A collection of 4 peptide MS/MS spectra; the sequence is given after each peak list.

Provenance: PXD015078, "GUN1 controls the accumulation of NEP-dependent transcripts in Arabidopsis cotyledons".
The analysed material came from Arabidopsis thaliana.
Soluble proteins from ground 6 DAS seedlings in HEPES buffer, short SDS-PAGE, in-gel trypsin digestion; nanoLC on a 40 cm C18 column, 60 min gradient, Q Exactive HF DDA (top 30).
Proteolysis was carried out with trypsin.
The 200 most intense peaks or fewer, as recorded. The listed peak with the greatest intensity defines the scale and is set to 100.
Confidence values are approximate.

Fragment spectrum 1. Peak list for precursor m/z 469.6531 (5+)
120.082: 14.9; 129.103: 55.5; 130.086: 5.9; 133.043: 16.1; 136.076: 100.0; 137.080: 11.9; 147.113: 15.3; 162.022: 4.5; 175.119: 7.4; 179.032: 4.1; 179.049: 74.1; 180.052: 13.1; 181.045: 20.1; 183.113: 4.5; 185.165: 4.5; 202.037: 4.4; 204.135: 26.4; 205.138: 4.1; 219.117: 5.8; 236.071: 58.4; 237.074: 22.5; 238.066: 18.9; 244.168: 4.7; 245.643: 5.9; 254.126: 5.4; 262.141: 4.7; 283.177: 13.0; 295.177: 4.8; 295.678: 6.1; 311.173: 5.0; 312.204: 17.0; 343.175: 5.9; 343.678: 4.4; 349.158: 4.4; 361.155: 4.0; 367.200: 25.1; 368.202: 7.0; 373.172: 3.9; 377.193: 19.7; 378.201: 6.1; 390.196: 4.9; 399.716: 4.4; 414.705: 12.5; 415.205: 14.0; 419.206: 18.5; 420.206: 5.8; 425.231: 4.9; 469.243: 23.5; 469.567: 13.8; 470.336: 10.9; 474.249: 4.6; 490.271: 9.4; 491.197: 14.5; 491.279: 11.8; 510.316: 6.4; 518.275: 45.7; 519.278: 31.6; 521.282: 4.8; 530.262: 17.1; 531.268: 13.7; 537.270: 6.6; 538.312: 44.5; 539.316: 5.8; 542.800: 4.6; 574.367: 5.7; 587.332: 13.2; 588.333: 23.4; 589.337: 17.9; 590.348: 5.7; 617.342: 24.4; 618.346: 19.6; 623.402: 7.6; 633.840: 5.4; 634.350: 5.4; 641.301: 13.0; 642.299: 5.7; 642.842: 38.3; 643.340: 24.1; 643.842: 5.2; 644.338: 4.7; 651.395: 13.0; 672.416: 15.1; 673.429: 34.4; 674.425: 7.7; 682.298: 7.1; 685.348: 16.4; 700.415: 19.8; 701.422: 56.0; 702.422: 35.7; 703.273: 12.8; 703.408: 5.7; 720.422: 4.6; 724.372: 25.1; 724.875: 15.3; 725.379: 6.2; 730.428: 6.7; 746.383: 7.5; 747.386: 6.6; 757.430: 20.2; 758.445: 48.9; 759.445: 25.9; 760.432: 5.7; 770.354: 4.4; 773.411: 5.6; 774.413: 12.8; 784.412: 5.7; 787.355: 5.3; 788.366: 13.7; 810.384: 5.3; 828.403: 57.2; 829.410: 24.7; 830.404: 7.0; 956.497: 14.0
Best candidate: LNRPGIM(+15.99)VYGGTIKPGHFQDK
Match probability: 99%
Other candidates: none
Elemental formula: C105H166N30O29S
Theoretical neutral mass: 2343.2158 Da
Precursor neutral mass: 2343.229 Da
Stretches of unproven order: L1-G5, G10-I13, P15-H17
Explained peaks: Imm-F 120.082 | y1-H2O 129.103 | y1-NH3 130.086 | Imm-Y 136.076 | Imm-Y iso1 137.080 | y1 147.113 | y2 262.141 | int(KPG) 283.177 | int(NRP) 368.202 | y3-NH3 373.172 | y3 390.196 | b7²⁺ 399.716 | y7²⁺ 414.705 | int(PGIM(+15.99)) 415.205 | a5 510.316 | b5-NH3 521.282 | y4 537.270 | b5 538.312 | b5 iso1 539.316 | a6 623.402 | y12-H2O²⁺ 633.840 | y12²⁺ 642.842 | y12²⁺ iso1 643.340 | y12²⁺ iso2 643.842 | y12²⁺ iso3 644.338 | b6 651.395 | int(PGHFQD) 682.298 | y13²⁺ 724.372 | y13²⁺ iso1 724.875 | y13²⁺ iso2 725.379 | y7-H2O 810.384 | y7 828.403 | y7 iso1 829.410 | y8 956.497

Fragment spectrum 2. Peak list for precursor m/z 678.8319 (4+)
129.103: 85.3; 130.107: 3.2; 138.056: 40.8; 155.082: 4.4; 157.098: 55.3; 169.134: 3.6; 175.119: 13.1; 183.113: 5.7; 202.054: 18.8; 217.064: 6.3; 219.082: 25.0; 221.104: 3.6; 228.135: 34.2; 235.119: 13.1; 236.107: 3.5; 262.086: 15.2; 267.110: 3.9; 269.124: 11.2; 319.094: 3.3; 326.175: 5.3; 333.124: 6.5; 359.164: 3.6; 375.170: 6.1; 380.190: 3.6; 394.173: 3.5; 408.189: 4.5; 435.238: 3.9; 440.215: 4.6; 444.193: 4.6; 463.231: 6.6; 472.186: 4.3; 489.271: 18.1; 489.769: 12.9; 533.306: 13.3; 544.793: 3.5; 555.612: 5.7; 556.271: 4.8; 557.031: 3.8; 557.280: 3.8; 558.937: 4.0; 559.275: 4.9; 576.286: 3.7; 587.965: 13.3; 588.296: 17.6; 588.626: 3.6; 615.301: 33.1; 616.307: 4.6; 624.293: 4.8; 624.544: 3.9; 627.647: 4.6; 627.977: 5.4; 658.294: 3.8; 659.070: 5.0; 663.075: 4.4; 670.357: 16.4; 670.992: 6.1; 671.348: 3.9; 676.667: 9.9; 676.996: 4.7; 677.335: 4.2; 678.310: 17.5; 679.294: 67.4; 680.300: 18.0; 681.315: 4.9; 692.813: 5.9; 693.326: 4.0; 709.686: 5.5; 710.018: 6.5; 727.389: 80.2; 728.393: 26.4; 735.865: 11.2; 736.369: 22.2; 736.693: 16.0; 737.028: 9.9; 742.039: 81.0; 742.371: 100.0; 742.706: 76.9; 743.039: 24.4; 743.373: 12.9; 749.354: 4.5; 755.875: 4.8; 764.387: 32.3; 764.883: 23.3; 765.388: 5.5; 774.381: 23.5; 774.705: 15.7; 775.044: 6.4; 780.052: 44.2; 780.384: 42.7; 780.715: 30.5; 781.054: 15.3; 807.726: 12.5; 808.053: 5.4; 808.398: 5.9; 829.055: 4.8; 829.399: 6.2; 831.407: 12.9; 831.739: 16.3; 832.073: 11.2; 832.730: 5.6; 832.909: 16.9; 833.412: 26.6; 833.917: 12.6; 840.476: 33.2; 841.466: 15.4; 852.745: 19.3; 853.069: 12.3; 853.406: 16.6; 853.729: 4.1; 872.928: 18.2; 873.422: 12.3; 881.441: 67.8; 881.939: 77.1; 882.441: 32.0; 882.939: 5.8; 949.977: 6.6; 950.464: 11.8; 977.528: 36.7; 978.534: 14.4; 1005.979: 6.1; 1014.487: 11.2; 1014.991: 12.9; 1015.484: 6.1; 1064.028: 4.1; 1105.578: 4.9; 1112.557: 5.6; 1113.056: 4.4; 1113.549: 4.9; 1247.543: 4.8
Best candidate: GVAM(+15.99)NPVEHPHGGGNHQHIGHASTVR
Match probability: 99%
Other candidates: none
Elemental formula: C113H174N42O35S
Theoretical neutral mass: 2711.2847 Da
Precursor neutral mass: 2711.298 Da
Stretches of unproven order: G1-V2, G13-H16, A22-V25
Explained peaks: a2 129.103 | a2 iso1 130.107 | b2 157.098 | y1 175.119 | int(AM(+15.99)) 219.082 | b3 228.135 | int(HP) 235.119 | int(M(+15.99)N) 262.086 | int(EH) 267.110 | int(PVE) 326.175 | int(AM(+15.99)N) 333.124 | b4 375.170 | int(NPVE) 440.215 | int(PVEH) 463.231 | b5-NH3 472.186 | y9²⁺ 489.271 | y9²⁺ iso1 489.769 | y5 533.306 | y10-NH3²⁺ 544.793 | y16³⁺ 555.612 | y17³⁺ 587.965 | y17³⁺ iso1 588.296 | y17³⁺ iso2 588.626 | y6 670.357 | y19³⁺ 676.667 | y19³⁺ iso1 676.996 | y19³⁺ iso2 677.335 | y20³⁺ 709.686 | y20³⁺ iso1 710.018 | y7 727.389 | y7 iso1 728.393 | y14²⁺ 735.865 | y21³⁺ 742.039 | y21³⁺ iso1 742.371 | y21³⁺ iso2 742.706 | y21³⁺ iso3 743.039 | y15-NH3²⁺ 755.875 | y15²⁺ 764.387 | y15²⁺ iso1 764.883 | y15²⁺ iso2 765.388 | y22³⁺ 780.052 | y22³⁺ iso1 780.384 | y22³⁺ iso2 780.715 | y22³⁺ iso3 781.054 | y23³⁺ 829.055 | y16²⁺ 832.909 | y16²⁺ iso1 833.412 | y16²⁺ iso2 833.917 | y8 840.476 | y24³⁺ 852.745 | y17-NH3²⁺ 872.928 | y17-NH3²⁺ iso1 873.422 | y17²⁺ 881.441 | y17²⁺ iso1 881.939 | y17²⁺ iso2 882.441 | y17²⁺ iso3 882.939 | y18²⁺ 949.977 | y9 977.528 | y9 iso1 978.534 | y19-NH3²⁺ 1005.979 | y19²⁺ 1014.487 | y19²⁺ iso1 1014.991 | y19²⁺ iso2 1015.484 | y20²⁺ 1064.028 | y10 1105.578 | y21²⁺ 1112.557 | y21²⁺ iso1 1113.056 | y21²⁺ iso2 1113.549

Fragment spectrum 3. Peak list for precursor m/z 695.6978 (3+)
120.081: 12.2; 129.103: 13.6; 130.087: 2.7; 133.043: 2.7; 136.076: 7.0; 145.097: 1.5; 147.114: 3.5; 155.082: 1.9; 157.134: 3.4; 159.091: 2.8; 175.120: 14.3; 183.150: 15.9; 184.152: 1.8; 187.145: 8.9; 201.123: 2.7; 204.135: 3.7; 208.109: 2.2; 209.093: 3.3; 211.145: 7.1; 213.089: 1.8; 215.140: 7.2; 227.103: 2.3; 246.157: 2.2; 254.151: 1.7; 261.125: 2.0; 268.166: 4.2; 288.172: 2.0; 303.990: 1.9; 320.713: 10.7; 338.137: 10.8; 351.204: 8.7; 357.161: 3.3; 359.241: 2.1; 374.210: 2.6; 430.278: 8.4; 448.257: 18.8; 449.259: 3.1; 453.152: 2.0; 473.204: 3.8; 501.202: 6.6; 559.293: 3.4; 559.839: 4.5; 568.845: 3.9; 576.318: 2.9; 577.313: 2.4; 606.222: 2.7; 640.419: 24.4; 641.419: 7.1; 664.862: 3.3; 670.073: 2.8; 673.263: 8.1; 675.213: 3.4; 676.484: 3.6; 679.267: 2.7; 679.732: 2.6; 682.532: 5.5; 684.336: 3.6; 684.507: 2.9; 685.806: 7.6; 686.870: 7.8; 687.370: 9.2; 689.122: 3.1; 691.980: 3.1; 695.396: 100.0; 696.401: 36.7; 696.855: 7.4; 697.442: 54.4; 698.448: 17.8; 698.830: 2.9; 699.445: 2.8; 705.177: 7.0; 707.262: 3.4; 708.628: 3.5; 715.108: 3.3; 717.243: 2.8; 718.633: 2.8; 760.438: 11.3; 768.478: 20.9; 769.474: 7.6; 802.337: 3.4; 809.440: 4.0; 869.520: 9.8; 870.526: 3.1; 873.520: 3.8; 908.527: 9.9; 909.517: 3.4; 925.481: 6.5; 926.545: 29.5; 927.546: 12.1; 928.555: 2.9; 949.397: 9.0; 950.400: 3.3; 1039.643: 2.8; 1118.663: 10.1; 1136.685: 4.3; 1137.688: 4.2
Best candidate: ITC(+57.02)SQETEPLGTAGPLALAR
Match probability: 99%
Other candidates: none
Elemental formula: C88H149N25O31S
Theoretical neutral mass: 2084.0572 Da
Precursor neutral mass: 2084.072 Da
Stretches of unproven order: I1-T2, C3-E8, P15-L16
Explained peaks: Imm-C(cam) 133.043 | int(GP) 155.082 | y1 175.120 | int(PL-CO) 183.150 | int(PL-CO) iso1 184.152 | a2 187.145 | int(EP-H2O) 209.093 | int(PL) 211.145 | b2 215.140 | int(EP) 227.103 | y2 246.157 | int(PLG) 268.166 | y6²⁺ 320.713 | b3-H2O 357.161 | y3 359.241 | y4 430.278 | y12-H2O²⁺ 559.839 | y12²⁺ 568.845 | y6 640.419 | y6 iso1 641.419 | y7 697.442 | y7 iso1 698.448 | y7 iso2 699.445 | y8 768.478 | b7-H2O 802.337 | y9 869.520 | y9 iso1 870.526 | y10-H2O 908.527 | y10-NH3 909.517 | y10 926.545 | y10 iso1 927.546 | y10 iso2 928.555 | b8 949.397 | b8 iso1 950.400 | y11 1039.643 | y12-H2O 1118.663 | y12 1136.685 | y12 iso1 1137.688

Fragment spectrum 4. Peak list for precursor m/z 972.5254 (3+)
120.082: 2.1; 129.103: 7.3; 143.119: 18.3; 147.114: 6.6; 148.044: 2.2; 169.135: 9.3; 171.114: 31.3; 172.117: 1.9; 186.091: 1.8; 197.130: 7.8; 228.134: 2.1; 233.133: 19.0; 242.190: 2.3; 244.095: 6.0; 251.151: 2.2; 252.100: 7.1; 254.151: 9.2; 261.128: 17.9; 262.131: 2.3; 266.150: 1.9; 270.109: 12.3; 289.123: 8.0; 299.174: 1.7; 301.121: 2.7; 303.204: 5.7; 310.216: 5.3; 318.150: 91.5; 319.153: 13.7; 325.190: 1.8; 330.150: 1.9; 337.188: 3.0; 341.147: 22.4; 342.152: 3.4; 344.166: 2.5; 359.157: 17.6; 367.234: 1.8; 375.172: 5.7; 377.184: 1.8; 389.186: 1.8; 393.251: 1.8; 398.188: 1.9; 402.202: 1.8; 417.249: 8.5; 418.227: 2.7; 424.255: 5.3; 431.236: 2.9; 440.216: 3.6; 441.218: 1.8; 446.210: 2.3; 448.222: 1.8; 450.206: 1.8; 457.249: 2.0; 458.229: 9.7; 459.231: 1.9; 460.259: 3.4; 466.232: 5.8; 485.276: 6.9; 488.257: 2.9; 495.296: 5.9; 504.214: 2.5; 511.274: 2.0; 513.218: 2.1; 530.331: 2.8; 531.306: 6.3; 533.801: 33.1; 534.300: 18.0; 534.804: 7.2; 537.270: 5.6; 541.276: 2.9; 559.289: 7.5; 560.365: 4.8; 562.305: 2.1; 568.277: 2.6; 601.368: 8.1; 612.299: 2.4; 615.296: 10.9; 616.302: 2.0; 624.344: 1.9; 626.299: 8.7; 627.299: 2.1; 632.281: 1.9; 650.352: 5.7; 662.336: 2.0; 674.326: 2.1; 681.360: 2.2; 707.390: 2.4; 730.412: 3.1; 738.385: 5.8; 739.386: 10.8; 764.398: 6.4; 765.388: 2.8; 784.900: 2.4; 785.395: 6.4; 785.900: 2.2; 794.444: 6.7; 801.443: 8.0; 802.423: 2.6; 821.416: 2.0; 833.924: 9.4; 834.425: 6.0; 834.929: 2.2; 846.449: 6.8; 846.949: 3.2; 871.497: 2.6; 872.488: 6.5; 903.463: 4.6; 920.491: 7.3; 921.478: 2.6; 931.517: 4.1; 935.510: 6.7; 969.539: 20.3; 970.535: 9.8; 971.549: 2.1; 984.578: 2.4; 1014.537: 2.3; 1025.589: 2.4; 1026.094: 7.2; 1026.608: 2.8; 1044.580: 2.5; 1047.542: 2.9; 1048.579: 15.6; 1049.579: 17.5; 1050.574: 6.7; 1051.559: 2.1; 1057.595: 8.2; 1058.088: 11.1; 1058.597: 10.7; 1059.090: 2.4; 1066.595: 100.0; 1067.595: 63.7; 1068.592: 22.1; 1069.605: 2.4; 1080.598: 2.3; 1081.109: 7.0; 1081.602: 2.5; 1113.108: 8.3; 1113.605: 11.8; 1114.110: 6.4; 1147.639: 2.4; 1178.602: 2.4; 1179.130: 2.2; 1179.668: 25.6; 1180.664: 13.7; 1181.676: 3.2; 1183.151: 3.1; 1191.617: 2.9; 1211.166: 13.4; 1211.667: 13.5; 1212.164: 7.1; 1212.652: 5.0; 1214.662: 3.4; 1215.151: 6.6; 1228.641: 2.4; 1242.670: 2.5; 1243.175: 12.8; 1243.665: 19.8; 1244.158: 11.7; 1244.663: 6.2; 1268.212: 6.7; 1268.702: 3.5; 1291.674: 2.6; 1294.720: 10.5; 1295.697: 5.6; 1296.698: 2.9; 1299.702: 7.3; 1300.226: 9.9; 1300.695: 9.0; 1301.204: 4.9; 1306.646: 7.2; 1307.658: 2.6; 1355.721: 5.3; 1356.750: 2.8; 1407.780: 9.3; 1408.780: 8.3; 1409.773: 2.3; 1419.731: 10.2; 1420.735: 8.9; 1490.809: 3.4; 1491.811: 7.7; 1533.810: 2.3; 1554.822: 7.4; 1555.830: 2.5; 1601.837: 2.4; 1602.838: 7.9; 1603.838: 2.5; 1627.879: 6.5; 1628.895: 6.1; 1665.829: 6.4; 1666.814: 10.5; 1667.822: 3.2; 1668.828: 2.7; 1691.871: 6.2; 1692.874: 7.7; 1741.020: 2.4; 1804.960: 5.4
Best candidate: GIM(+15.99)LGADQPVILHM(+15.99)LDIPPAAEALNGVK
Match probability: 99%
Other candidates: none
Elemental formula: C129H215N33O39S2
Theoretical neutral mass: 2914.5296 Da
Precursor neutral mass: 2914.554 Da
Stretches of unproven order: G1-I2, P9-I11, G26-V27
Explained peaks: y1-H2O 129.103 | a2 143.119 | y1 147.114 | int(PV-CO) 169.135 | b2 171.114 | b2 iso1 172.117 | int(PV) 197.130 | int(LN) 228.134 | int(IM(+15.99)-CO) 233.133 | int(DQ) 244.095 | int(LH) 251.151 | b3-CH4SO 254.151 | int(IM(+15.99)) 261.128 | int(IM(+15.99)) iso1 262.131 | int(PPA) 266.150 | int(ALN) 299.174 | y3 303.204 | int(PVI) 310.216 | b3 318.150 | b3 iso1 319.153 | int(QPV) 325.190 | int(PPAA) 337.188 | int(DQP) 341.147 | int(DQP) iso1 342.152 | b4-CH4SO 367.234 | int(M(+15.99)LGA) 389.186 | int(LHM(+15.99)) 398.188 | y4 417.249 | b5-CH4SO 424.255 | b4 431.236 | int(DQPV) 440.216 | int(DQPV) iso1 441.218 | a5 460.259 | int(PPAAE) 466.232 | y10²⁺ 485.276 | b5 488.257 | b6-CH4SO 495.296 | int(ILHM(+15.99)) 511.274 | int(HM(+15.99)LD) 513.218 | y5 530.331 | y11²⁺ 533.801 | y11²⁺ iso1 534.300 | y11²⁺ iso2 534.804 | int(PPAAEA) 537.270 | b6-H2O 541.276 | b6 559.289 | y6 601.368 | b7 674.326 | b13²⁺ 681.360 | int(PVILHM(+15.99)) 707.390 | y7 730.412 | b8-CH4SO 738.385 | y8 801.443 | b15-H2O²⁺ 802.423 | y16²⁺ 846.449 | y16²⁺ iso1 846.949 | y9 872.488 | y10 969.539 | y10 iso1 970.535 | y20-CH4SO²⁺ 1025.589 | y11-H2O 1048.579 | y11-NH3 1049.579 | y11-NH3 iso1 1050.574 | y20²⁺ 1057.595 | y20²⁺ iso1 1058.088 | y20²⁺ iso2 1058.597 | y20²⁺ iso3 1059.090 | y11 1066.595 | y11 iso1 1067.595 | y11 iso2 1068.592 | y21-NH3²⁺ 1113.108 | y21-NH3²⁺ iso1 1113.605 | y21-NH3²⁺ iso2 1114.110 | y22²⁺ 1179.130 | y12 1179.668 | y12 iso1 1180.664 | y12 iso2 1181.676 | y24-CH4SO²⁺ 1211.166 | y24-CH4SO²⁺ iso1 1211.667 | y24-CH4SO²⁺ iso2 1212.164 | y23²⁺ 1214.662 | y24²⁺ 1243.175 | y13 1294.720 | y25²⁺ 1299.702 | y14 1407.780 | y14 iso1 1408.780 | y14 iso2 1409.773 | y15 1554.822 | y15 iso1 1555.830 | y16-CH4SO 1627.879 | y16-CH4SO iso1 1628.895 | y16 1691.871 | y16 iso1 1692.874 | y17 1804.960